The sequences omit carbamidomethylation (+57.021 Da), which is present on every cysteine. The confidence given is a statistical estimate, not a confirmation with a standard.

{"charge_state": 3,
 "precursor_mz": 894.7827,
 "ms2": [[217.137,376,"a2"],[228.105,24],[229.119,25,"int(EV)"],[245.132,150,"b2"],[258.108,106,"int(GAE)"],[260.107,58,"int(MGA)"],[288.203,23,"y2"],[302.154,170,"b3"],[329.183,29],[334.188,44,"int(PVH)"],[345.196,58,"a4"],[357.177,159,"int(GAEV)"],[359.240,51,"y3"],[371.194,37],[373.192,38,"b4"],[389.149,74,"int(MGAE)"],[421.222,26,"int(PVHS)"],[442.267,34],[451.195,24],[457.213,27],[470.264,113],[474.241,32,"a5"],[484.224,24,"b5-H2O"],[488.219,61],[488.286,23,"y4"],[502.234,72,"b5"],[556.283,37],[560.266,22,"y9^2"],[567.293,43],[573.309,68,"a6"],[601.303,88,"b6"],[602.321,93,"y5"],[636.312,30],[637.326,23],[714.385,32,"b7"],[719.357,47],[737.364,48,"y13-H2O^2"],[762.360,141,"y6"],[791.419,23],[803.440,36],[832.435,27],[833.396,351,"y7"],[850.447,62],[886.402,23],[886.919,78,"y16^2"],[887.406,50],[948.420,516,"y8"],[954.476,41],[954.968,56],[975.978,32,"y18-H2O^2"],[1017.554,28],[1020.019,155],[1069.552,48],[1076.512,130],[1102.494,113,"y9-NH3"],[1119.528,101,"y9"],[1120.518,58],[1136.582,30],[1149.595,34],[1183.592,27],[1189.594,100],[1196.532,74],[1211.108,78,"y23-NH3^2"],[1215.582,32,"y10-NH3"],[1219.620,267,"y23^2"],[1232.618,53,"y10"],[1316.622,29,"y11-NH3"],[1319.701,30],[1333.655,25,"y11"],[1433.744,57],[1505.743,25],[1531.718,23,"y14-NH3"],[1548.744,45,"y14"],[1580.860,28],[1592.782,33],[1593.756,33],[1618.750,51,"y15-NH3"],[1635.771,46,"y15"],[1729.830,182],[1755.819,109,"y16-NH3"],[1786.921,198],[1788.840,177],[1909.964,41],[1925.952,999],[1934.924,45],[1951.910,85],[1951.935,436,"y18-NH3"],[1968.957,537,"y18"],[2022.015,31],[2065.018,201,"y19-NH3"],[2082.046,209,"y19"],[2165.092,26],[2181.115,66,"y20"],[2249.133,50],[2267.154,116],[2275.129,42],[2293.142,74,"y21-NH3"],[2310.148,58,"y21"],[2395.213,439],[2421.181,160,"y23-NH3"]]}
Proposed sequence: LMGAEVIPVHSGSATLK[+43.0058]DACNEALR
Match confidence: probable
PTMs: carbamylation on K17; Calculated mass: 2681.3265 Da; Mass error: -0.1 ppm; Explained intensity: 58%; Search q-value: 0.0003; Measured neutral mass: 2681.326 Da; Stretches of unproven order: L1-M2, P8-V9, G12-A14, L24-R25

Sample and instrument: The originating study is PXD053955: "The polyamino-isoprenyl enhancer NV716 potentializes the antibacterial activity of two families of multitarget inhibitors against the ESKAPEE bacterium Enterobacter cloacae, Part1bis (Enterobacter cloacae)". The sample comes from Enterobacter cloacae. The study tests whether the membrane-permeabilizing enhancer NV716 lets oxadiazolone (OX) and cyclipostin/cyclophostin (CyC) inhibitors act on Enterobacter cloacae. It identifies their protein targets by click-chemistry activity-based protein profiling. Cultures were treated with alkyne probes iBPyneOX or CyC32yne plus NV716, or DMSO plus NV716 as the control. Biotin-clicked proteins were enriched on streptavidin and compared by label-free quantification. Experimental condition: strain: ATCC 23355; material: cell lysate; extract: streptavidin enrichment of click-labelled proteins. Digestion was done with trypsin. Acquisition instrument: Q Exactive Plus. These are deconvoluted peaks, so an ion of higher charge, the precursor included, can appear at its 1+ m/z.